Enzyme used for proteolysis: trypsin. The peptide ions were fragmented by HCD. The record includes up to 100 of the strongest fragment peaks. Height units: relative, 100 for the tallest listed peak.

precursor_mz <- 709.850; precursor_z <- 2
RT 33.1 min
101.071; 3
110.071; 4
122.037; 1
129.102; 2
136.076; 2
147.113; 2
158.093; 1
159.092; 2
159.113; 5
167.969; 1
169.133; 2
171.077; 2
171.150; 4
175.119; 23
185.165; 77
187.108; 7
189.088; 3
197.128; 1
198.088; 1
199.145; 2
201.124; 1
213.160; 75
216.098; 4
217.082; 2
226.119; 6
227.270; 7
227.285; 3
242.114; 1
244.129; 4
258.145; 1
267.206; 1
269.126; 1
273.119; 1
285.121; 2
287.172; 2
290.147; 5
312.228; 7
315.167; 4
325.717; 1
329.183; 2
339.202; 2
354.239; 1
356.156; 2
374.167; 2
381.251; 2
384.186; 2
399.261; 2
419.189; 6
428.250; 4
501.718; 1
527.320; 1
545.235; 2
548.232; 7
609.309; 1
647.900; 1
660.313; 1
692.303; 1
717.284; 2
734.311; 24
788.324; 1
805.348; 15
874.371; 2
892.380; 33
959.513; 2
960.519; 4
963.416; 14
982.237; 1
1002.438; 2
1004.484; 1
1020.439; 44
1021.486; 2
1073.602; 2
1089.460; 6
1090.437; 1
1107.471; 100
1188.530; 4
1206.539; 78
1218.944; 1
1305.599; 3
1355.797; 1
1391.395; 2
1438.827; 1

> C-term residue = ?
Arginine, written R.

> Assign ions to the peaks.
y1+ 175.119
y2+ 290.147
y3+ 419.189
y4+ 548.232
y5+ 734.311
y6+ 805.348
y7+ 892.380
y8+ 963.416
y9+ 1020.439
y10+ 1107.471
y11+ 1206.539
y12+ 1305.599
b2+ 213.160
b3+ 312.228
b4+ 399.261
b6+ 527.320
y1-NH3+ 158.093
y2-NH3+ 273.119
y5-NH3+ 717.284
y6-NH3+ 788.324
y7-H2O+ 874.371
y9-H2O+ 1002.438
y9-H2O++ 501.718
y10-H2O+ 1089.460
y10-NH3+ 1090.437
y10-H2O++ 545.235
y11-H2O+ 1188.530
b4-H2O+ 381.251
a2+ 185.165
VS-CO internal 159.113
VV-CO internal 171.150
VS internal 187.108
SGA-H2O internal 198.088
VV internal 199.145
SGA internal 216.098
VSG-H2O internal 226.119
VSG internal 244.129
VSGA internal 315.167
immonium W 159.092

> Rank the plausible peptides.
LVVSGASAWEEDR
Assignment confidence: 0.99

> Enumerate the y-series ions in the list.
y1, y2, y3, y4, y5, y6, y7, y8, y9, y10, y11 and y12.